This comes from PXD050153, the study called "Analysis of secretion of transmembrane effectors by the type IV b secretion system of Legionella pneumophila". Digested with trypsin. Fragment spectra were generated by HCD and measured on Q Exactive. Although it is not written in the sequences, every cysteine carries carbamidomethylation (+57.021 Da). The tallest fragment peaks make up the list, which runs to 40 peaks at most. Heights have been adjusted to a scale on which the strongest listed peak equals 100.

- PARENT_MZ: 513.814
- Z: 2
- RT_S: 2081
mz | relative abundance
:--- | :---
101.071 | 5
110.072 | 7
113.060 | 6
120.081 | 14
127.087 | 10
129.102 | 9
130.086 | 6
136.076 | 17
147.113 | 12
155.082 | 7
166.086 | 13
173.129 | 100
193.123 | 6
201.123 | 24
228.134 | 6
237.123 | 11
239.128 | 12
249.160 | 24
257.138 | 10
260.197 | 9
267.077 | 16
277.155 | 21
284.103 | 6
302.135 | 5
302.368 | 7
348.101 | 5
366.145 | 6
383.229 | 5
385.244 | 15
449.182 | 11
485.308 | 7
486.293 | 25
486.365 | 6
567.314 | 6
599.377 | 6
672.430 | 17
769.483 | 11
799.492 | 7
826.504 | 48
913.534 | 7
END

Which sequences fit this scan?
SLGPGELLLK - 0.99

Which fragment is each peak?
a2 (173.129) | y8 (826.504) | b2 (201.123) | y6 (672.430) | y7^2 (385.244) | y1 (147.113) | y7 (769.483) | internal-GP-CO (127.087) | y2 (260.197) | y1-H2O (129.102) | internal-GP (155.082) | y4 (486.365) | y1-NH3 (130.086)

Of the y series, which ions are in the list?
y1, y2, y4, y6, y7 and y8.

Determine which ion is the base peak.
Peak m/z 173.129 -> a2: the first 2 residues (SL), charge 1+, minus CO.

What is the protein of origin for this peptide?
Acyl-coenzyme A dehydrogenase (yafH, A0A378K5Q8), residues 210 to 219; the same sequence is also encoded elsewhere (other genes: 5).

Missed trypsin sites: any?
None present.